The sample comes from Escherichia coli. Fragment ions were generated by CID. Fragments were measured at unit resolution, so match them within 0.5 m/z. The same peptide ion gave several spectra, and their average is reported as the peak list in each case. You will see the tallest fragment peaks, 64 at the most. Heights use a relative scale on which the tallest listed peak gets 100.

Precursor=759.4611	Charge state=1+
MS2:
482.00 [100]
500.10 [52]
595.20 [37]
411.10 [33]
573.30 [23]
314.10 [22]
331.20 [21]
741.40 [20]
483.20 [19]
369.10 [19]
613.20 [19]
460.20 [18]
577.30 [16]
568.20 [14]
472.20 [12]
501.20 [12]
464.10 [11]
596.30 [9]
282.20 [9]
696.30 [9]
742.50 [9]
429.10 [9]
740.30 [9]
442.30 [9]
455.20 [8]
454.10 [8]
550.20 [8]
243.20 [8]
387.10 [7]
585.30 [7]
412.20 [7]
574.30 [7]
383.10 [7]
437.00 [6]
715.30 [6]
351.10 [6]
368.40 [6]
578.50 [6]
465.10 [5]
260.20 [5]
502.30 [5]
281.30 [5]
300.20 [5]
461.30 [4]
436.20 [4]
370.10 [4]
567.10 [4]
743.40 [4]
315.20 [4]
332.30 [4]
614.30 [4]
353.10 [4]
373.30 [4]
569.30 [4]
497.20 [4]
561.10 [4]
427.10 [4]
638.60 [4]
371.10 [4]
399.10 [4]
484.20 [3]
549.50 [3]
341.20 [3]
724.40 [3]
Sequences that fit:
1. SVIEALK (prob. 0.99)
Elemental formula: C34H62N8O11
Calculated monoisotopic mass: 758.4538 Da
Protein match: CTP synthase (pyrG, P0A7E5)
Organism: Escherichia coli
Order taken from the database: S1-V2
Explained peaks: y3-NH3 (314.10), y3 (331.20), b4-H2O (411.10), b4-H2O 13C (412.20), b4 (429.10), y4-H2O (442.30), y4 (460.20), y4 13C (461.30), a5 (472.20), b5-H2O (482.00), b5 (500.10), b5 13C (501.20), y5 (573.30), y5 13C (574.30), b6-H2O (595.20), b6-H2O 13C (596.30), b6 (613.20), b6 13C (614.30), precursor-H2O (741.40)